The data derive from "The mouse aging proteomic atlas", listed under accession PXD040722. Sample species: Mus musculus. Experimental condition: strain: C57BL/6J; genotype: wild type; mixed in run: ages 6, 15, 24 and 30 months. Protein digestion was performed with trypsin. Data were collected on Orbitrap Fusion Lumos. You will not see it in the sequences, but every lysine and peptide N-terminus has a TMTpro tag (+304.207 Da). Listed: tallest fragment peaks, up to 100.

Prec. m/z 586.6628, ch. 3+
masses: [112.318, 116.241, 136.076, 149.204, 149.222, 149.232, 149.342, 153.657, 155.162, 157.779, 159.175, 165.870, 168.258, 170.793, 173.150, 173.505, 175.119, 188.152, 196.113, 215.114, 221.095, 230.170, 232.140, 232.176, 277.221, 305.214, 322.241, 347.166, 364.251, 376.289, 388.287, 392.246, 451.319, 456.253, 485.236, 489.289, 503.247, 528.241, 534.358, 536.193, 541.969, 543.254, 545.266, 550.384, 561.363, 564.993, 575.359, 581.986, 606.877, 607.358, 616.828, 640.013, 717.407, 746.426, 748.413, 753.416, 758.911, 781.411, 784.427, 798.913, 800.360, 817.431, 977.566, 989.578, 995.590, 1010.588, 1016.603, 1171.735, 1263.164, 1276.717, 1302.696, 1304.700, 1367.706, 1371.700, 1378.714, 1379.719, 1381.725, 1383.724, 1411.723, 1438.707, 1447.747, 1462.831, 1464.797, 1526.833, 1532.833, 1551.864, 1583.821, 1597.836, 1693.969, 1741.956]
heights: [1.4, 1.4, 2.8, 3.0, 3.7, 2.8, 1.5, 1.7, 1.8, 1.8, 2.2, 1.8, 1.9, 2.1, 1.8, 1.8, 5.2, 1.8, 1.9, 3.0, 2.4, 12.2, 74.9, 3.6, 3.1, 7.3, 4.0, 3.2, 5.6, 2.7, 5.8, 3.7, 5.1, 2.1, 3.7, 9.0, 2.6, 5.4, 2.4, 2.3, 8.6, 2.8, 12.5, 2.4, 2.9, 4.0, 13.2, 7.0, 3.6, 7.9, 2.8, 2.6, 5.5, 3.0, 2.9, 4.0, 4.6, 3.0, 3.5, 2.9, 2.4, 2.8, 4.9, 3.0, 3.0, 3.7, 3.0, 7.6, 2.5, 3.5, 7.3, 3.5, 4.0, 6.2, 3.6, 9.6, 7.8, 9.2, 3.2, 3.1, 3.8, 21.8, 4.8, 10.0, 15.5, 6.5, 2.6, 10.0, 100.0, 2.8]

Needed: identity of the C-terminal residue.
Arginine, R.

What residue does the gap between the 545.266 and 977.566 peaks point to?
Subtraction gives 432.300, which matches the residue mass of lysine (K) with a TMTpro tag (432.302).

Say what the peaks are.
175.119 is y1 | 215.114 is y2-NH3 | 232.140 is y2 | 305.214 is tag ion | 347.166 is y3 | 364.251 is a1 | 392.246 is b1 | 489.289 is y6++ | 528.241 is y5-NH3 | 545.266 is y5 | 607.358 is b5++ | 717.407 is b4-CH4SO | 753.416 is a4 | 781.411 is b4 | 977.566 is y6 | 1462.831 is b8-CH4SO | 1526.833 is b8

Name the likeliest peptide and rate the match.
SM[Oxidation]LEKPTDGR (prob. 99%)

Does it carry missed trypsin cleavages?
It has none.